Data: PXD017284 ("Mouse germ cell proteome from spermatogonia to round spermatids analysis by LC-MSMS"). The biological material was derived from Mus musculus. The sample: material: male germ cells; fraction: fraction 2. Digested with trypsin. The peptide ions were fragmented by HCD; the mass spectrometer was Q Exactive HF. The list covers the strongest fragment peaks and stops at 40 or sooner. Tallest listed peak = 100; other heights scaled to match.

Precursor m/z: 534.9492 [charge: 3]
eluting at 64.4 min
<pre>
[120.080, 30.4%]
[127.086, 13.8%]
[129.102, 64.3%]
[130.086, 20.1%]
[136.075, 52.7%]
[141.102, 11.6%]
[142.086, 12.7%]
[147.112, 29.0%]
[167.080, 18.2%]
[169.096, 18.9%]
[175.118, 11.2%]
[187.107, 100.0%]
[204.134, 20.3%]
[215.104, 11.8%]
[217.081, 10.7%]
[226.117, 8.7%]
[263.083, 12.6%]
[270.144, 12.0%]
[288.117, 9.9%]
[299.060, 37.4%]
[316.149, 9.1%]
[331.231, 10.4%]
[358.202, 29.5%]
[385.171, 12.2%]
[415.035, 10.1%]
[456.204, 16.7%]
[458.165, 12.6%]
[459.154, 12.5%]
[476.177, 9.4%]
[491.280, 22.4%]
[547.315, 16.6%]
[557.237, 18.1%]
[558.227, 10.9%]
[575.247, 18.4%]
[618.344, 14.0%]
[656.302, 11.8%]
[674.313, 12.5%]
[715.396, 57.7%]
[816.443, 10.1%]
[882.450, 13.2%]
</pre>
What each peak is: [(129.102, "y(1)-H2O"), (130.086, "y(1)-NH3"), (147.112, "y(1)"), (270.144, "int. TPA"), (288.117, "int. ATD"), (316.149, "int. TDV"), (331.231, "y(3)"), (358.202, "y(7)++"), (385.171, "int. PATD"), (456.204, "int. PATDA"), (458.165, "b(4)-H2O"), (459.154, "b(4)-NH3"), (476.177, "b(4)"), (557.237, "b(5)-H2O"), (575.247, "b(5)"), (618.344, "y(6)"), (656.302, "b(6)-H2O"), (674.313, "b(6)"), (715.396, "y(7)"), (816.443, "y(8)")]
Assignment: QMTDVVLTPATDALK (99%)
Calculated monoisotopic mass: 1601.8335 Da
Precursor mass error: -4.8 ppm
Share of listed intensity explained: 47%
Bonds covered: 8 of 14
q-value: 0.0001
Protein: Nuclear pore complex protein Nup93 (Nup93, Q8BJ71)
Position in protein: 229-243
Species: Mus musculus